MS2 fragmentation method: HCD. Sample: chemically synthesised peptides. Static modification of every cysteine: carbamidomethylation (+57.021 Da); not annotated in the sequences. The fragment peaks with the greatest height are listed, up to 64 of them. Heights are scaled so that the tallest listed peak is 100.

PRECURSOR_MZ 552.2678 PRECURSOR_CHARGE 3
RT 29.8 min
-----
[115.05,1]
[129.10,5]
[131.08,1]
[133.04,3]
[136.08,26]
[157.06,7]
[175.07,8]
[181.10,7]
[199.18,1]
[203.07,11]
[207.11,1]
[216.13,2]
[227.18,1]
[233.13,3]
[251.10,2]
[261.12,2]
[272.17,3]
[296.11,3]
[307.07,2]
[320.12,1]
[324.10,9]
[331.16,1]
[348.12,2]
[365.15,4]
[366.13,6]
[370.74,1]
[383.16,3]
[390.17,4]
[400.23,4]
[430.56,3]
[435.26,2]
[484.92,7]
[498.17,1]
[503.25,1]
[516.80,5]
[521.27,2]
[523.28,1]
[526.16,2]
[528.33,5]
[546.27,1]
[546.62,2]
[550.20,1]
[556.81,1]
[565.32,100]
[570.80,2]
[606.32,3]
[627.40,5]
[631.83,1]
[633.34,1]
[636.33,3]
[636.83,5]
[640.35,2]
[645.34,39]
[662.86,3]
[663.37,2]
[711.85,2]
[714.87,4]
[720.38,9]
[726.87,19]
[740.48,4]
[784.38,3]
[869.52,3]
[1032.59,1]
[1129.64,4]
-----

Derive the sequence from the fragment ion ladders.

The neutral mass of the precursor (m/z 552.2678, 3+) is 1653.782 Da.

y series read C-terminus first; origin at water plus a proton (19.018):
y2 272.17: +253.15 = a gap that could be P + R
y3 400.23: +128.06 = Q
y4 528.33: +128.10 = K
y5 627.40: +99.07 = V
y6 740.48: +113.08 = L/I
y7 869.52: +129.04 = E
y8 1032.59: +163.07 = Y
y9 1129.64: +97.05 = P
Gap between the last y ion and the whole peptide (MH+): 525.15 = residues left unassigned

b series, read from the N-terminus, beginning at a proton (1.007):
b2 203.07: +202.06 = a gap that could be A + M, or D + S
b3 366.13: +163.06 = Y
b4 526.16: +160.03 = C(+57.02)

Reading, N- to C-terminus: (202.06 Da)YCPYELVKQ(253.15 Da) (unresolved stretches are given as masses). Read L as L or I.

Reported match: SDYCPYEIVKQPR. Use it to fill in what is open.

202.06 Da is SD, whose residues add up to 202.059.
253.15 Da is PR, whose residues add up to 253.154.
Whole peptide: calculated 1653.782 Da, measured 1653.782.

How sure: 0.99
Matched peaks: 565.32 is y9++, 645.34 is y10++, 136.08 is imm Y, 726.87 is y11++, 203.07 is b2+, 324.10 is int. YC, 175.07 is a2+, 484.92 is y11+++, 366.13 is b3+, 627.40 is y5+, 636.83 is y10-NH3++, 528.33 is y4+, 516.80 is y8++, 1129.64 is y9+, 400.23 is y3+, 740.48 is y6+, 390.17 is int. PYE, 869.52 is y7+, 784.38 is y12++, 272.17 is y2+, 636.33 is y10-H2O++, 430.56 is y10+++, 133.04 is imm C(cam), 233.13 is int. PY-CO, 296.11 is int. YC-CO, 261.12 is int. PY, 435.26 is y7++, 348.12 is b3-H2O+, 526.16 is b4+, 503.25 is int. PYEI, 1032.59 is y8+, 550.20 is int. CPYE, 498.17 is a4+, 556.81 is y9-NH3++, 370.74 is y6++